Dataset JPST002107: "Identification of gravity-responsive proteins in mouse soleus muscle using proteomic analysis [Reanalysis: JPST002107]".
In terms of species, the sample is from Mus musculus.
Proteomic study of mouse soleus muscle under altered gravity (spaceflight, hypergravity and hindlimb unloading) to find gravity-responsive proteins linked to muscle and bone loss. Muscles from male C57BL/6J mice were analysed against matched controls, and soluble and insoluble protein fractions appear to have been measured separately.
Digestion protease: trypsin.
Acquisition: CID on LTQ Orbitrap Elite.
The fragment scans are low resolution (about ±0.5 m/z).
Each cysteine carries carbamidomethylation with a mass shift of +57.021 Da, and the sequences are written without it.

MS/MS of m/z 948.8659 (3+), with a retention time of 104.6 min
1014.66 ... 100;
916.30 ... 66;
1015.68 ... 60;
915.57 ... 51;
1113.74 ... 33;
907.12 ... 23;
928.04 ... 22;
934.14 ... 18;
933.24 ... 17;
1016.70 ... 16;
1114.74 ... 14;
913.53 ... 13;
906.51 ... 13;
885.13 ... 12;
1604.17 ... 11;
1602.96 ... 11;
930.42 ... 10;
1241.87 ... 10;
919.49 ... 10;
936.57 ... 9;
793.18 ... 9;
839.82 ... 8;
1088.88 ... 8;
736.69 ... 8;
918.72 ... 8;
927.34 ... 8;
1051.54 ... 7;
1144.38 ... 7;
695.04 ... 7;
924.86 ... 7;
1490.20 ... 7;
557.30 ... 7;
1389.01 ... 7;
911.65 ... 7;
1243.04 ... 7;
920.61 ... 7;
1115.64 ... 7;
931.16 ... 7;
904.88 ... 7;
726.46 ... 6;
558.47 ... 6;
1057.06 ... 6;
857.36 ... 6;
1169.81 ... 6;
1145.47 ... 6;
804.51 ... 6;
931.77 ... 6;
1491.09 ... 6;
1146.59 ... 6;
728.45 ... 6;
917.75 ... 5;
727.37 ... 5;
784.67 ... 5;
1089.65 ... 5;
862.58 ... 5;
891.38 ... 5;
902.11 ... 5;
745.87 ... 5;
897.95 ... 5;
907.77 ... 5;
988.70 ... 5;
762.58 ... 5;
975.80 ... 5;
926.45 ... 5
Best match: (carb)-ASTVRPSFSLGNETLKVPLALFALNR (30%); else something unlisted (70%)
Neutral mass: 2843.576 Da
Matched peaks:
1014.66 ... 100 "y9";
916.30 ... 66 "b17++";
1015.68 ... 60 "y9 isotope";
915.57 ... 51 "?";
1113.74 ... 33 "y10";
907.12 ... 23 "b17-H2O++";
928.04 ... 22 "?";
934.14 ... 18 "?";
933.24 ... 17 "?";
1016.70 ... 16 "?";
1114.74 ... 14 "y10 isotope";
913.53 ... 13 "?";
906.51 ... 13 "?";
885.13 ... 12 "?";
1604.17 ... 11 "?";
1602.96 ... 11 "?";
930.42 ... 10 "?";
1241.87 ... 10 "y11";
919.49 ... 10 "?";
936.57 ... 9 "?";
793.18 ... 9 "y14++";
839.82 ... 8 "?";
1088.88 ... 8 "?";
736.69 ... 8 "?";
918.72 ... 8 "?";
927.34 ... 8 "?";
1051.54 ... 7 "?";
1144.38 ... 7 "y21++";
695.04 ... 7 "?";
924.86 ... 7 "?";
1490.20 ... 7 "?";
557.30 ... 7 "?";
1389.01 ... 7 "?";
911.65 ... 7 "?";
1243.04 ... 7 "y11 isotope";
920.61 ... 7 "?";
1115.64 ... 7 "?";
931.16 ... 7 "?";
904.88 ... 7 "?";
726.46 ... 6 "?";
558.47 ... 6 "?";
1057.06 ... 6 "?";
857.36 ... 6 "?";
1169.81 ... 6 "?";
1145.47 ... 6 "?";
804.51 ... 6 "y7";
931.77 ... 6 "?";
1491.09 ... 6 "?";
1146.59 ... 6 "?";
728.45 ... 6 "y13++";
917.75 ... 5 "y8";
727.37 ... 5 "?";
784.67 ... 5 "?";
1089.65 ... 5 "?";
862.58 ... 5 "?";
891.38 ... 5 "?";
902.11 ... 5 "?";
745.87 ... 5 "b14++";
897.95 ... 5 "?";
907.77 ... 5 "?";
988.70 ... 5 "?";
762.58 ... 5 "?";
975.80 ... 5 "?";
926.45 ... 5 "?"